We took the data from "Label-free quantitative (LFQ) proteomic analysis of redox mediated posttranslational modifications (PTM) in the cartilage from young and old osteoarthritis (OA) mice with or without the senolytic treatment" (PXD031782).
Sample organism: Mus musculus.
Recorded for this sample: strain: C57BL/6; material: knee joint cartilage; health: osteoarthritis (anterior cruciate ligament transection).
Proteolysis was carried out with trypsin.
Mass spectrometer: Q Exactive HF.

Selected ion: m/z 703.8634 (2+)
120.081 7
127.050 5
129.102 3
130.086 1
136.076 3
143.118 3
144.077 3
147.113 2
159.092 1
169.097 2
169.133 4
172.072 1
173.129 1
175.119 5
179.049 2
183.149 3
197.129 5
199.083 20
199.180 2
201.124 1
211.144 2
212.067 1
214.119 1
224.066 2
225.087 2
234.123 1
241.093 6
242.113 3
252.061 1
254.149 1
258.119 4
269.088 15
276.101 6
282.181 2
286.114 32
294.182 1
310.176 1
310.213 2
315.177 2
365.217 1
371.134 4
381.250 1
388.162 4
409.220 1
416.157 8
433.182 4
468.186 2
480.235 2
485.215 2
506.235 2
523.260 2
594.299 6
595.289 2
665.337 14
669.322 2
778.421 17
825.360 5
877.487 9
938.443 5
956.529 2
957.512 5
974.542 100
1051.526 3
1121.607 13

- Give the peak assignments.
  immonium F (120.081) | a1 (144.077) | PV-28 internal (169.133) | b1 (172.072) | y1 (175.119) | PV internal (197.129) | a2 (258.119) | b2-17 (269.088) | b2 (286.114) | PVL internal (310.213) | PVLA internal (381.250) | y3 (409.220) | b3-17 (416.157) | b3 (433.182) | y4-17 (506.235) | y4 (523.260) | y5 (594.299) | y6 (665.337) | y7 (778.421) | y8 (877.487) | y9-18 (956.529) | y9-17 (957.512) | y9 (974.542) | y10 (1121.607)

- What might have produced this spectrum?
  (cam)-NNFPVLAANSFR
Chance of being right: 85%
Other candidates: -

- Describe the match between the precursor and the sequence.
  Referenced to the computed m/z of 703.8624, the error is +1.4 ppm.

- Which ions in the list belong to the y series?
  y1, y3, y4, y5, y6, y7, y8, y9 and y10.

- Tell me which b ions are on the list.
  b1, b2 and b3.